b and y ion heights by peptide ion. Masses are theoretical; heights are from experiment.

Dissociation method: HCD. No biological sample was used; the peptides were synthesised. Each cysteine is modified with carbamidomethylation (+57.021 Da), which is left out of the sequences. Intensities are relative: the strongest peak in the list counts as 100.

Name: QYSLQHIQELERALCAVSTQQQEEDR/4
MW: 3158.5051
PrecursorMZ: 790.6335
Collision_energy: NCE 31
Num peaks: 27
175.119 40 y1+
290.146 25 y2+
419.188 25 y3+
466.707 4 y7++
492.245 4 b4+
517.231 7 y8++
548.231 55 y4+
623.981 11 b15+++
647.660 7 b16+++
676.290 70 y5+
678.329 15 y17+++
763.392 13 b12++
782.357 16 y13++
798.910 11 b13++
804.348 84 y6+
855.452 22 b14++
932.407 31 y7+
935.467 42 b15++
970.986 100 b16++
998.505 8 b8+
1011.156 9 y25+++
1020.520 57 b17++
1033.454 21 y8+
1064.036 23 b18++
1081.511 8 y18++
1120.487 45 y9+
1178.589 10 b20++

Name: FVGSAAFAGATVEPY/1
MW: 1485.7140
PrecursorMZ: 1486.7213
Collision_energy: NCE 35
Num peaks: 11
182.081 34 y1+
247.144 52 b2+
279.134 100 y2+
304.166 21 b3+
391.198 13 b4+
462.235 25 b5+
533.272 97 b6+
680.340 41 b7+
751.377 40 b8+
808.399 23 b9+
879.436 16 b10+

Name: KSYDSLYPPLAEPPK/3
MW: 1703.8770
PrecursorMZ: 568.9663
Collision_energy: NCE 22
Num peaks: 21
147.113 1 y1+
244.166 1 y2+
341.218 5 y3+
347.674 1 b6++
376.221 3 y7++
424.747 100 y8++
429.206 3 b7++
470.261 1 y4+
477.732 4 b8++
494.225 1 b4+
506.279 3 y9++
526.258 2 b9++
541.298 3 y5+
581.257 2 b5+
582.800 1 b10++
654.382 2 y6+
694.341 25 b6+
751.435 23 y7+
848.488 21 y8+
857.404 52 b7+
1011.551 1 y9+

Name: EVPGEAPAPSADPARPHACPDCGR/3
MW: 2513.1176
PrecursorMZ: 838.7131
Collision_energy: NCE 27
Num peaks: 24
175.119 1 y1+
229.118 5 b2+
383.193 1 b4+
392.171 10 y3+
512.235 2 b5+
535.219 1 y9++
583.272 4 b6+
604.251 1 y5+
697.314 48 y12++
751.362 1 b8+
754.828 2 y13++
764.281 1 y6+
790.346 2 y14++
833.862 2 y15++
835.319 1 y7+
882.389 30 y16++
917.907 7 y17++
966.434 100 y18++
1001.952 20 y19++
1066.474 4 y20++
1069.430 2 y9+
1094.984 9 y21++
1143.511 18 y22++
1393.621 2 y12+

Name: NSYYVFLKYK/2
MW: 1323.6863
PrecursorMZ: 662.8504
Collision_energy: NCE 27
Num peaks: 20
147.113 21 y1+
202.082 48 b2+
310.176 25 y2+
365.146 65 b3+
399.250 1 y6++
438.271 20 y3+
480.781 7 y7++
528.209 20 b4+
551.355 17 y4+
562.313 36 y8++
605.829 37 y9++
627.277 9 b5+
698.424 61 y5+
774.346 4 b6+
797.492 65 y6+
887.430 4 b7+
960.555 100 y7+
1123.619 52 y8+
1178.588 8 b9+
1210.651 5 y9+

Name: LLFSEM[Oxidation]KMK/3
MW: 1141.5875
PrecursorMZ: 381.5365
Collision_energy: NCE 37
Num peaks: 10
147.113 77 y1+
227.175 25 b2+
277.145 15 y4++
278.153 90 y2+
385.183 22 y6++
406.248 74 y3+
553.284 49 y4+
682.326 22 y5+
769.358 100 y6+
916.427 12 y7+

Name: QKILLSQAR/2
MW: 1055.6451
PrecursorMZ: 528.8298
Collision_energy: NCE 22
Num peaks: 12
175.119 2 y1+
246.156 2 y2+
257.161 10 b2+
370.245 30 b3+
374.215 5 y3+
461.247 58 y4+
464.801 18 y8++
483.329 7 b4+
574.331 53 y5+
596.413 3 b5+
687.415 78 y6+
800.499 100 y7+

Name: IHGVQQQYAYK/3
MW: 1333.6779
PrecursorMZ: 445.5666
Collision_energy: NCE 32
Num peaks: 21
147.113 55 y1+
191.110 1 y3++
251.150 71 b2+
268.153 24 b5++
272.642 3 y4++
308.172 91 b3+
310.176 100 y2+
332.182 16 b6++
381.213 74 y3+
396.212 2 b7++
407.240 82 b4+
477.743 1 b8++
535.299 52 b5+
544.277 79 y4+
611.304 1 y10++
663.357 17 b6+
672.335 15 y5+
791.416 6 b7+
800.394 5 y6+
954.479 1 b8+
1025.516 1 b9+

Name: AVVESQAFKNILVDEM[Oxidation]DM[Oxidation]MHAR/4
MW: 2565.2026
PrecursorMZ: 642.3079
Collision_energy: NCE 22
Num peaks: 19
171.113 25 b2+
175.119 1 y1+
270.181 3 b3+
399.224 2 b4+
526.702 2 y8++
537.783 3 b10++
584.215 7 y9++
594.325 4 b11++
633.749 16 y10++
650.867 1 b12++
690.291 13 y11++
723.336 11 y18+++
766.350 25 y19+++
799.373 100 y20+++
832.396 3 y21+++
832.420 3 b8+
960.515 3 b9+
1074.558 3 b10+
1187.642 1 b11+

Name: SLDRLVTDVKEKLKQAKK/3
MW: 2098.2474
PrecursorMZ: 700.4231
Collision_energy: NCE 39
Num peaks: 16
147.113 58 y1+
201.123 19 b2+
275.208 13 y2+
346.245 8 y3+
472.251 8 b4+
474.303 8 y4+
585.336 19 b5+
602.398 11 y5+
628.846 8 b11++
684.404 14 b6+
715.482 8 y6+
843.577 6 y7+
900.479 100 b8+
972.620 14 y8+
999.547 14 b9+
1127.642 10 b10+